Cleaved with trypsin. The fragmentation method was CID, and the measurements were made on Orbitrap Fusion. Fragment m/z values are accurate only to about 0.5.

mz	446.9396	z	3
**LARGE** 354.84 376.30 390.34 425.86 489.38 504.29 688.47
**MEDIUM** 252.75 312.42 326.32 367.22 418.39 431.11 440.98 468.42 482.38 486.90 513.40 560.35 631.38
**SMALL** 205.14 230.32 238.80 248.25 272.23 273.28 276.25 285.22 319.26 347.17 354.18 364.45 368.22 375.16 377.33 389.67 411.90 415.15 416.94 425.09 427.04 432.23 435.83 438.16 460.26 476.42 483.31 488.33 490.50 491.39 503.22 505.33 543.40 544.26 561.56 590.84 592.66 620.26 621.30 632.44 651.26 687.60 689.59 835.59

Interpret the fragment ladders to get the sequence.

In neutral form, the 3+ precursor at m/z 446.9396 has a mass of 1337.797 Da.

Take water plus a proton (19.018) as the start and read the y series from the C-terminus:
y1 376.30: +357.28 = K(+229.16)
y2 489.38: +113.08 = L/I
y3 560.35: +70.97 = A
y4 631.38: +71.03 = A
y5 688.47: +57.09 = G
y6 835.59: +147.12 = F
Step from the final y ion to the whole peptide (MH+): 503.21 = a gap consistent with C(+57.02) + N, or H + H, after taking off the terminal +229.16

Starting from a proton (1.007), the b series reads from the N-terminus:
b1 367.22: +366.21 = H with the terminal +229.16
b2 504.29: +137.07 = H

Record: peptide [TMT6plex]-HHFGAALK[TMT6plex], matched; mass 1337.797 Da, calculated. Note that the steps do not separate L from I.

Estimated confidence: 0.99
Peak labels: 376.30 (y(1)), 489.38 (y(2)), 560.35 (y(3)), 631.38 (y(4)), 688.47 (y(5)), 835.59 (y(6)), 418.39 (y(6) 2+), 486.90 (y(7) 2+), 367.22 (b(1)), 504.29 (b(2)), 252.75 (b(2) 2+), 326.32 (b(3) 2+), 354.84 (b(4) 2+), 390.34 (b(5) 2+), 425.86 (b(6) 2+), 482.38 (b(7) 2+), 543.40 (y(3)-NH3), 440.98 (p-H2O 3+), 368.22 (b(1) isotope), 377.33 (y(1) isotope), 490.50 (y(2) isotope), 505.33 (b(2) isotope), 632.44 (y(4) isotope), 689.59 (y(5) isotope)